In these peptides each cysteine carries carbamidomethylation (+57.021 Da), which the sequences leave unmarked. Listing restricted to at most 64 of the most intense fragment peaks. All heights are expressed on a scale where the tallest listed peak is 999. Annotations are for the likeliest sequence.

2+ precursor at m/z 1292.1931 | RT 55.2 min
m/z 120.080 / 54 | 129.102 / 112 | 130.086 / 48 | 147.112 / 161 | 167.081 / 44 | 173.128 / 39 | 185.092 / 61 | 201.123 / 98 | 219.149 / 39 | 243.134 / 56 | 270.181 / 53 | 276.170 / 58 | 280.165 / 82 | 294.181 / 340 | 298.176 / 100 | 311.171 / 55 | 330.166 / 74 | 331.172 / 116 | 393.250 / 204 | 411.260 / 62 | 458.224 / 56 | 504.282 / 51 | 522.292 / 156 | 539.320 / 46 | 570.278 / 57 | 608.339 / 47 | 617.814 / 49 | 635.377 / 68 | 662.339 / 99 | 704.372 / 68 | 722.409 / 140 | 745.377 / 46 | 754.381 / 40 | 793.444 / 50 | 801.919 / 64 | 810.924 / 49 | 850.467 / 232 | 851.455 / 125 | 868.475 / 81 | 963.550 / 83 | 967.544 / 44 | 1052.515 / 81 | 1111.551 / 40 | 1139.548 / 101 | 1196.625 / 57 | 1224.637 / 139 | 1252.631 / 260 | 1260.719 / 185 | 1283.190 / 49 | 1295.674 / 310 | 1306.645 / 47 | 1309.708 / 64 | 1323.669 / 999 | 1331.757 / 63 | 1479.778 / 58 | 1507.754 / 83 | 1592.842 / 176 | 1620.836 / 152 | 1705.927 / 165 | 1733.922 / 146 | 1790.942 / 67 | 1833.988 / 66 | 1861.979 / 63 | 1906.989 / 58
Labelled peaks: 147.112 is y1+ +K; 294.181 is y2+ +F; 393.250 is y3+ +V; 522.292 is y4+ +E; 635.377 is y5+ +L; 722.409 is y6+ +S; 793.444 is y7+ +A; 850.467 is y8+ +G; 963.550 is y9+ +I; 1260.719 is y12+ +PSI; 1331.757 is y13+ +A; 331.172 is b3+ +SSR; 704.372 is b6+ +PYL; 1052.515 is b9+ +FSN; 1139.548 is b10+ +S; 1252.631 is b11+ +L; 1323.669 is b12+ +A; 662.339 is b12++; 1507.754 is b14+ +PS; 754.381 is b14++; 1620.836 is b15+ +I; 810.924 is b15++; 1733.922 is b16+ +I; 1790.942 is b17+ +G; 1861.979 is b18+ +A; 129.102 is y1-H2O+; 130.086 is y1-NH3+; 276.170 is y2-H2O+; 504.282 is y4-H2O+; 1306.645 is b12-NH3+; 745.377 is b14-H2O++; 801.919 is b15-H2O++; 1111.551 is a10+; 1224.637 is a11+; 1295.674 is a12+; 1592.842 is a15+; 1705.927 is a16+; 1833.988 is a18+; 1283.190 is p-H2O++; 167.081 is int PS-H2O; 173.128 is int SL-CO; 185.092 is int PS; 201.123 is int SL; 243.134 is int LE; 280.165 is int PSI-H2O; 298.176 is int PSI; 330.166 is int SLE; 411.260 is int PSII; 539.320 is int PSIIGA; 120.080 is immonium F
Peptide: SSRPYLFSNSLAPSIIGASLEVFK
Confidence: firm, 99%
Alternatives: none in contention
PTMs: none
Theoretical neutral mass: 2582.3744 Da
Error: -1.1 ppm
Explained intensity: 88%
Bond coverage: 16 of 23
Protein match: 2-amino-3-ketobutyrate coenzyme A ligase (kbl, A0A2G9II59)
Protein positions: 264-287
Organism: Prevotella intermedia
Neutral mass: 2582.372 Da
Peptide ends: one end was not made by the enzyme
Order taken from the database: S1-R3, P4-L6, F7-N9, P13-S14

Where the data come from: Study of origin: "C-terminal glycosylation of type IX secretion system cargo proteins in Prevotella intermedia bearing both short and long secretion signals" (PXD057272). Taxon: Prevotella intermedia ATCC 25611 = DSM 20706. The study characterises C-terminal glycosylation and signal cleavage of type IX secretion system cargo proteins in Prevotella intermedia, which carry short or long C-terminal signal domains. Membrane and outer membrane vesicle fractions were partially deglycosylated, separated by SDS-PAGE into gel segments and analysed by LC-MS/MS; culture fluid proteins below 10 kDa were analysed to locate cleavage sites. Recorded for this sample: strain: ATCC 25611; medium: brain-heart infusion and tryptic soy broth with hemin, vitamin K and cysteine; time: 24 h growth. The protein sample was treated with trypsin for digestion. Source instrument: Orbitrap Fusion Lumos.